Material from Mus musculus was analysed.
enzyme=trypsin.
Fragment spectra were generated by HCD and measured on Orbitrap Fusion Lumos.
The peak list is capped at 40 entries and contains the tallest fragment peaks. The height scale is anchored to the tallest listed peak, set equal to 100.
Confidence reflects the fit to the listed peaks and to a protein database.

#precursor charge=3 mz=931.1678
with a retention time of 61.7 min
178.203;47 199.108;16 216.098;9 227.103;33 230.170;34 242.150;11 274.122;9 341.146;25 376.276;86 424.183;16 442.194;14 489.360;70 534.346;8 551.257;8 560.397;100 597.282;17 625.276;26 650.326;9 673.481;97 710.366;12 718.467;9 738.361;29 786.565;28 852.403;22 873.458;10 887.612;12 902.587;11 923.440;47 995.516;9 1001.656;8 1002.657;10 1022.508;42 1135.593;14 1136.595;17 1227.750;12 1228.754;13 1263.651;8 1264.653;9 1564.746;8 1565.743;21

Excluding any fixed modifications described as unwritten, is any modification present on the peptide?
Yes (a TMT 6/10/11-plex tag on K24).

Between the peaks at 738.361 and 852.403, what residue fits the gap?
Spacing 114.042 -> asparagine (N), residue mass 114.043.

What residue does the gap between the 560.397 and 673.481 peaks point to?
They sit 113.084 apart, and that matches leucine or isoleucine (L/I) (residue mass 113.084).

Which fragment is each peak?
PE-CO internal 199.11
NT internal 216.10
PE internal 227.10
tag ion 230.17
LQ internal 242.15
b3 274.12
PEN internal 341.15
y1 376.28
PENT internal 442.19
y2 489.36
y3 560.40
a6 597.28
b6 625.28
y4 673.48
a7 710.37
b7 738.36
y5 786.57
b8 852.40
y6 887.61
b9 923.44
y7 1001.66
y7 13C 1002.66
b10 1022.51
b11 1135.59
b11 13C 1136.60
y9 1227.75
y9 13C 1228.75
b12 1263.65
b12 13C 1264.65
b15 1564.75

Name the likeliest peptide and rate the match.
MAAVDHINAVLQEGDPENTLLALK(tmt) (near certain)

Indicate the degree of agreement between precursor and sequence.
m/z (calc) = 931.1669; error = +1.0 ppm.